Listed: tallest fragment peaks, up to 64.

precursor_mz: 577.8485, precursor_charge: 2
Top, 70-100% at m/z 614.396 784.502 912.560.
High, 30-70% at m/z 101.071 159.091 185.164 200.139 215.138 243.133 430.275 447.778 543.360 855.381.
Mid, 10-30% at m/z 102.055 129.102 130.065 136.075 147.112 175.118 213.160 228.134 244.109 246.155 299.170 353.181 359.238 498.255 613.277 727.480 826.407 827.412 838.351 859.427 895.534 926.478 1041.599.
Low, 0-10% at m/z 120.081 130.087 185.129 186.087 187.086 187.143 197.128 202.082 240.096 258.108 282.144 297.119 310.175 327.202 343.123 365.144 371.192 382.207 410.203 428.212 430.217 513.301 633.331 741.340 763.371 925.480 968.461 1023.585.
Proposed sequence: LEQGLAIALAR - 99%
PTMs: none | Formula: C51H91N15O15 | Theoretical neutral mass: 1153.6819 Da | Error: +0.5 ppm | Backbone bonds with an ion: 10 of 10 | Protein: C2 domain-containing protein (AXG93_879s1070, A0A176WS12) | Taxon: Marchantia polymorpha | Order not fixed by the main ion series: none
Annotation:
y8	784.502
y6	614.396
y9	912.560
a2	215.138
y4	430.275
y5	543.360
b2	243.133
immonium Q	101.071
y7	727.480
y9-17	895.534
b3-18	353.181
y1	175.118
immonium E	102.055
y3	359.238
y2	246.155
y10	1041.599
int. QGL	299.170
int. EQ	258.108
int. EQ-18	240.096
b4	428.212
b4-18	410.203
b3	371.192
int. QG	186.087
int. LA	185.129
y10-18	1023.585

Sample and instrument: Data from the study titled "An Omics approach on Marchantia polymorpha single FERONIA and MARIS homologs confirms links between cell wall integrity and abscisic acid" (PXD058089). The analysed material came from Marchantia polymorpha. The sample: run type: fraction series; material: thallus with rhizoids; pooled conditions: Tak-1, Tak-2, Mpfer-1, Mpmri-1; extract: strong cation exchange fractionation; fraction: SCX fraction 7. Digestion protease: trypsin. Instrument: Q Exactive Plus, HCD.